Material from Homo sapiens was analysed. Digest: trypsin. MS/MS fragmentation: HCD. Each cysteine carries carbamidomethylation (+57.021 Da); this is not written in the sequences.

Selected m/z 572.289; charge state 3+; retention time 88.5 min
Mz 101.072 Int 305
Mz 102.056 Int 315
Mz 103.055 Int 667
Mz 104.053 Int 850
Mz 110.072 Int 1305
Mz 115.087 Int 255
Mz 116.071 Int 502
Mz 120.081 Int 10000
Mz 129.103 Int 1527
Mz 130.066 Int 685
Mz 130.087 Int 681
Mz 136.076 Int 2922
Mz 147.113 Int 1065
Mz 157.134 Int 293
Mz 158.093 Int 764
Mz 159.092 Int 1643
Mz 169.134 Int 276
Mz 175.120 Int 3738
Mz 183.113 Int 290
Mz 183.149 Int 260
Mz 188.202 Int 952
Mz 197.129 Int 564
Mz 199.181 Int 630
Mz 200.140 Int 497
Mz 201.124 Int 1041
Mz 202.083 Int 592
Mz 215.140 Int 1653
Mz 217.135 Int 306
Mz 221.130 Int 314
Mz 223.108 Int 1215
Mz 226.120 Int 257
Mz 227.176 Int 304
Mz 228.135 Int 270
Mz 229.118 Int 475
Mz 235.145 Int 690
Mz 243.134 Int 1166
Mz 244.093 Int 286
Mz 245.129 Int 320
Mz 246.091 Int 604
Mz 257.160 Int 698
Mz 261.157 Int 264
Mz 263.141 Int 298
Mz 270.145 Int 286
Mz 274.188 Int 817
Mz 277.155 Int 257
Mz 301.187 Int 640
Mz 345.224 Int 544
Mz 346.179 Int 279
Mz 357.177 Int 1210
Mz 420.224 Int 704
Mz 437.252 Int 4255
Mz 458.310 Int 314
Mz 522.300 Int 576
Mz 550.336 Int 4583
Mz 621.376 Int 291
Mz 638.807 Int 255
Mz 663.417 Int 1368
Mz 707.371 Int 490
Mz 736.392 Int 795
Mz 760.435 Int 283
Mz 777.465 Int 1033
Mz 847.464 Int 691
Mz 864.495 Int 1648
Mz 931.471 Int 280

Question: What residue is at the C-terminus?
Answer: Arginine (R)

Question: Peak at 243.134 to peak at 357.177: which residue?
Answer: It works out to 114.043, which fits asparagine (N) (residue mass 114.043).

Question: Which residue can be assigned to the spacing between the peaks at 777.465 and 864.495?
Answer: The difference is 87.030, which corresponds to serine (S), residue mass 87.032.

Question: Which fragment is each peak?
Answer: {"102.056": "imm E", "104.053": "imm M", "120.081": "imm F", "136.076": "imm Y", "158.093": "y1-NH3", "175.120": "y1", "199.181": "int(LL-CO)", "200.140": "int(NL-CO)", "202.083": "int(SN)", "215.140": "a2", "227.176": "int(LL)", "228.135": "int(NL)", "235.145": "int(YV-CO)", "243.134": "b2", "244.093": "int(EN)", "246.091": "int(NM)", "257.160": "y2-NH3", "263.141": "int(YV)", "274.188": "y2", "277.155": "int(LY)", "357.177": "b3", "420.224": "y3-NH3", "437.252": "y3", "550.336": "y4", "663.417": "y5", "760.435": "y6-NH3", "777.465": "y6", "847.464": "y7-NH3", "864.495": "y7"}

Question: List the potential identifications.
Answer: IENMDTFSNLLYVR
Confidence in the match: firm

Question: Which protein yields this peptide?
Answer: Cell division cycle protein 23 homolog (CDC23, Q9UJX2), residues 297 to 310.

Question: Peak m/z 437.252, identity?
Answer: For m/z 437.252, the assignment is y3: the last 3 residues (YVR), charge 1+.